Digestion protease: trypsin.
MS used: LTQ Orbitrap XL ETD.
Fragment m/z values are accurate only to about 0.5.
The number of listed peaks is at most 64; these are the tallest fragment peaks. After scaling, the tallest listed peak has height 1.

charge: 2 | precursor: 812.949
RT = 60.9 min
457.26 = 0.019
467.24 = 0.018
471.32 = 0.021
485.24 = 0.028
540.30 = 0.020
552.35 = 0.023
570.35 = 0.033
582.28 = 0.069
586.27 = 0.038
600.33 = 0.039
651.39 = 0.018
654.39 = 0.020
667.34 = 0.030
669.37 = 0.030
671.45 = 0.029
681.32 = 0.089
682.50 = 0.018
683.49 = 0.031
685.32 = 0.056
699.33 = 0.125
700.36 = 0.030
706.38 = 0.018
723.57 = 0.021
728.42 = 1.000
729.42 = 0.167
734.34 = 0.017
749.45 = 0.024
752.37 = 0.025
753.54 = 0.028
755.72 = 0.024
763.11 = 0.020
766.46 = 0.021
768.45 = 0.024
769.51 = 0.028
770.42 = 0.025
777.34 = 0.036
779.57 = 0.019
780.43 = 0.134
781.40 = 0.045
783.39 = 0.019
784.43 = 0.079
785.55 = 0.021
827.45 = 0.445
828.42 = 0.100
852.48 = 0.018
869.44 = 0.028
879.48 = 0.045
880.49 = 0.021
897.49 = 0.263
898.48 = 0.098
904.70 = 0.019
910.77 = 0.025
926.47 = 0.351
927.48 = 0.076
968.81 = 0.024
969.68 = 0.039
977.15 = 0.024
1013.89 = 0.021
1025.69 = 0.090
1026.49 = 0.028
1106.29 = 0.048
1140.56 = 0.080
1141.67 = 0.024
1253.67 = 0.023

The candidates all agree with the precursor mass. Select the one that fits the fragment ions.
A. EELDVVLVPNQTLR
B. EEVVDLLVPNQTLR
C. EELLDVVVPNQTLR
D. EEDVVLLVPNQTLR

The answer is C. Count of matched b and y ions: 7 for A, 6 for B, 12 for C and 5 for D.

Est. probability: 0.99
Marked peaks:
728.42  y_6
827.45  y_7
926.47  y_8
1025.69  y_9
1140.56  y_10
1253.67  y_11
485.24  b_4
600.33  b_5
699.33  b_6
897.49  b_8
467.24  b_4-H2O
582.28  b_5-H2O
681.32  b_6-H2O
780.43  b_7-H2O
879.48  b_8-H2O
671.45  a_6
869.44  a_8
682.50  b_6-H2O iso1
700.36  b_6 iso1
729.42  y_6 iso1
781.40  b_7-H2O iso1
828.42  y_7 iso1
880.49  b_8-H2O iso1
898.48  b_8 iso1
927.48  y_8 iso1
1141.67  y_10 iso1